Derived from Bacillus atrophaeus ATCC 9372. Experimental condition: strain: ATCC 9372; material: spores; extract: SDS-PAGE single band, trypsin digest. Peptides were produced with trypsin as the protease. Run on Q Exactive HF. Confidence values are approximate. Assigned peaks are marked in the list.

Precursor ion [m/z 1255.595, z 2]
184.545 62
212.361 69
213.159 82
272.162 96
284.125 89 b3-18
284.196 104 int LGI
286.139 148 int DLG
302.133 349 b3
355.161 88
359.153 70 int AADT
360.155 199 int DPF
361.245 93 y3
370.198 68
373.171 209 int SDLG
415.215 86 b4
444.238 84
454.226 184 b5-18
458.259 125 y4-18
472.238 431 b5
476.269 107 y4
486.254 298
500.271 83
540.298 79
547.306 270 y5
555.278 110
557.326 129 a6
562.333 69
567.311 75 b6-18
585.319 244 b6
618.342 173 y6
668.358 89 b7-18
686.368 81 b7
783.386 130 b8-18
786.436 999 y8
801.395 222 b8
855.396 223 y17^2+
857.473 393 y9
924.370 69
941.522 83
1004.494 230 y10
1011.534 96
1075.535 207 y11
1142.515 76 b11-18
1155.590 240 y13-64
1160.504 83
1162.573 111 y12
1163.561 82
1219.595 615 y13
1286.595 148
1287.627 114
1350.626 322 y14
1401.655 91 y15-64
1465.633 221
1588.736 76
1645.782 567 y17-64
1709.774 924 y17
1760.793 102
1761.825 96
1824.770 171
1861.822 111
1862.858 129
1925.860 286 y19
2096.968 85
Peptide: VSDLGITDPFDMGSAM[Oxidation]APAAADTIK
Reliability: confident
Also possible: none close
Modifications: oxidation on M16; Formula: C107H172N26O39S2; Monoisotopic mass: 2509.1716 Da; Explained intensity: 76%; Species: Bacillus atrophaeus; Residues whose order the peaks leave open: V1-D3, P9-D11, P18-A19, T23-K25